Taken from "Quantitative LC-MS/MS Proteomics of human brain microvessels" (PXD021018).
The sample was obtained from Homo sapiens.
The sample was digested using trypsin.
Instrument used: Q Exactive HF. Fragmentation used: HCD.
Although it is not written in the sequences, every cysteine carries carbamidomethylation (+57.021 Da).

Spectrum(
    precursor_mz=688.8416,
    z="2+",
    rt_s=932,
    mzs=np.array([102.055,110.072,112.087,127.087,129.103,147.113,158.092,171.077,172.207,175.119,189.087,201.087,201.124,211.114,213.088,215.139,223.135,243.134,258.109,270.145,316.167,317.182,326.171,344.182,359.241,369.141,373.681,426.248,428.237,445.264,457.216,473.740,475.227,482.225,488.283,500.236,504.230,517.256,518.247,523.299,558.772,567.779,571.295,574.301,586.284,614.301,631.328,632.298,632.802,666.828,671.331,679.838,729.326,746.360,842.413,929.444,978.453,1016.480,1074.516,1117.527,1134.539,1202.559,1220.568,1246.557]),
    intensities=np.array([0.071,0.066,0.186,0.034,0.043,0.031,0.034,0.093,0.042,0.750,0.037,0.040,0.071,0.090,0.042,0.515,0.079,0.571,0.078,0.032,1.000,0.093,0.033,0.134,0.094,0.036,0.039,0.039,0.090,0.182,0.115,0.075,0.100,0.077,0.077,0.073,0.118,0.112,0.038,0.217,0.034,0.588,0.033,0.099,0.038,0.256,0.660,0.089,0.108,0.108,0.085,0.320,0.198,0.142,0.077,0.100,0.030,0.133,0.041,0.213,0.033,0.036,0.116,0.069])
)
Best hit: IETSSLDGENRR
ID confidence: 0.99
Elemental formula: C54H93N19O23; Mass error: -0.4 ppm; Backbone bonds with an ion: 10 of 11; Species: Homo sapiens; Measured neutral mass: 1375.669 Da; Order taken from the database: N10-R11
Marked peaks: 102.055 imm. E, 112.087 imm. R-NH3, 158.092 y1-NH3, 171.077 internal TS-H2O, 175.119 y1, 189.087 internal TS, 201.124 internal SL, 215.139 a2, 243.134 b2, 326.171 b3-H2O, 344.182 b3, 373.681 y6^2, 428.237 y3-NH3, 445.264 y3, 457.216 internal GENR, 473.740 y8^2, 500.236 b5-H2O, 517.256 y9^2, 518.247 b5, 558.772 y10-H2O^2, 567.779 y10^2, 574.301 y4, 614.301 y5-NH3, 631.328 b6, 632.298 y11^2, 632.802 y11^2 13C, 679.838 p-H2O^2, 729.326 y6-NH3, 746.360 b7, 842.413 y7-NH3, 929.444 y8-NH3, 1016.480 y9-NH3, 1117.527 y10-NH3, 1134.539 y10, 1202.559 b11, 1246.557 y11-NH3